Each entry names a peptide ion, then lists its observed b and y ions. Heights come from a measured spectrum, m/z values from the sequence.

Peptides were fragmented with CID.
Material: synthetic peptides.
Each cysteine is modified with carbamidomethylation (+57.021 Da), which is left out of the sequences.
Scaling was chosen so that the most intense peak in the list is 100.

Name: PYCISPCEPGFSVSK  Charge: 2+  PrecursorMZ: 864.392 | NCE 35
261.123 3 b2
361.198 3 y7++
420.245 5 y4
421.154 23 b3
534.238 11 b4
597.777 2 y11++
621.270 21 b5
624.335 1 y6
718.323 2 b6
721.388 36 y7
734.334 7 y13++
815.866 3 y14++
850.430 4 y8
878.354 1 b7
1007.396 20 b8
1010.461 4 y9
1107.514 100 y10
1161.470 1 b10
1194.546 71 y11
1307.630 17 y12
1308.539 13 b11
1395.571 2 b12
1467.661 10 y13
1494.639 4 b13
1581.671 2 b14

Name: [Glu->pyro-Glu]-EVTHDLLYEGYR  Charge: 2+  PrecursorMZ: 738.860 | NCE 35
338.182 3 y2
395.204 33 y3
449.214 18 b4
524.246 30 y4
564.241 84 b5
583.285 49 y9++
633.809 23 y10++
651.804 1 b11++
677.325 71 b6
687.310 100 y5
790.409 50 b7
800.394 83 y6
913.478 70 y7
953.473 16 b8
1028.505 84 y8
1082.515 20 b9
1139.537 5 b10
1165.564 6 y9
1302.600 4 b11

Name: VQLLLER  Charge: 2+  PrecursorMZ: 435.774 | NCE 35
175.119 9 y1
228.134 50 b2
304.162 7 y2
322.211 2 y5++
341.218 20 b3
386.240 9 y6++
417.246 19 y3
454.302 5 b4
530.330 31 y4
567.386 3 b5
643.414 100 y5
696.429 3 b6
771.472 2 y6

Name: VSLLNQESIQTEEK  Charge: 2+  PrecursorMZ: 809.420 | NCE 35
276.155 9 y2
300.192 11 b3
405.198 10 y3
413.276 14 b4
482.235 9 y8++
506.246 43 y4
527.319 11 b5
546.264 2 y9++
603.286 20 y10++
634.304 59 y5
655.377 20 b6
659.828 26 y11++
716.370 38 y12++
747.388 31 y6
759.886 18 y13++
784.420 24 b7
834.420 67 y7
871.452 10 b8
963.463 91 y8
984.536 14 b9
1091.521 52 y9
1112.595 21 b10
1205.564 100 y10
1213.642 12 b11
1318.649 22 y11
1342.685 9 b12
1471.728 14 b13

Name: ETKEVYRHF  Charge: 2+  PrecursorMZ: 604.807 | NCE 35
303.145 11 y2
359.193 1 b3
425.714 7 y6++
453.738 2 b7++
459.246 14 y3
488.235 11 b4
489.761 33 y7++
522.267 100 b8++
540.285 64 y8++
587.304 50 b5
622.310 48 y4
721.378 39 y5
750.367 2 b6
850.421 29 y6
906.468 12 b7
978.516 4 y7
1043.527 2 b8

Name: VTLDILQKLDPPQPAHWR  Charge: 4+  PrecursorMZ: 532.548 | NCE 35
201.123 5 b2
330.175 5 y8+++
333.677 3 y5++
429.234 1 b4
446.233 3 y7++
448.911 1 y11+++
456.282 4 b8++
491.597 2 y12+++
494.759 100 y8++
498.257 4 y3
512.824 6 b9++
542.318 1 b5
552.273 9 y9++
566.986 3 y14+++
570.337 14 b10++
605.328 12 y15+++
608.815 2 y10++
618.864 1 b11++
643.023 80 y16+++
655.403 1 b6
666.347 7 y5
667.390 3 b12++
672.862 2 y11++
676.706 14 y17+++
783.461 1 b7
911.556 3 b8

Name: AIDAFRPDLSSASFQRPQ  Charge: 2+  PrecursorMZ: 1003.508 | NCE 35
528.289 1 y4
587.299 10 b11++
674.362 9 b6
675.357 5 y5
744.881 4 y13++
762.389 3 y6
771.415 1 b7
803.897 1 b15++
818.416 2 y14++
833.426 4 y7
853.934 100 y15++
881.947 27 b16++
886.442 56 b8
911.448 5 y16++
920.458 7 y8
930.474 32 b17++
967.990 7 y17++
1007.490 2 y9
1086.558 3 b10
1120.575 61 y10
1173.590 2 b11
1235.601 2 y11
1244.627 4 b12
1331.659 3 b13
1332.654 26 y12
1478.727 2 b14
1606.786 2 b15
1762.887 1 b16

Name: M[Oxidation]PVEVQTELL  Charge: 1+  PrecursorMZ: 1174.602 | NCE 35
473.206 5 b4
572.275 12 b5
603.335 5 y5
700.333 24 b6
702.403 3 y6
801.381 8 b7
831.446 6 y7
930.514 43 y8
1027.567 1 y9
1043.508 100 b9

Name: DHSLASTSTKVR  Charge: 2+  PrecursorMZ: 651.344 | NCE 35
253.093 32 b2
274.187 3 y2
340.125 11 b3
402.282 2 y3
425.243 4 y8++
453.209 7 b4
503.330 4 y4
524.246 18 b5
525.301 13 y10++
590.362 9 y5
593.831 100 y11++
611.278 15 b6
691.410 10 y6
712.326 1 b7
778.442 43 y7
849.479 51 y8
962.563 34 y9
1028.501 2 b10
1049.595 41 y10
1127.569 4 b11

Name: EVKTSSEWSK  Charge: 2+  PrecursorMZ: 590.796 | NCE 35
420.224 25 y3
476.740 50 y8++
517.743 25 b9++
526.275 88 y9++
545.293 12 b5
636.299 12 y5
723.331 50 y6
824.378 100 y7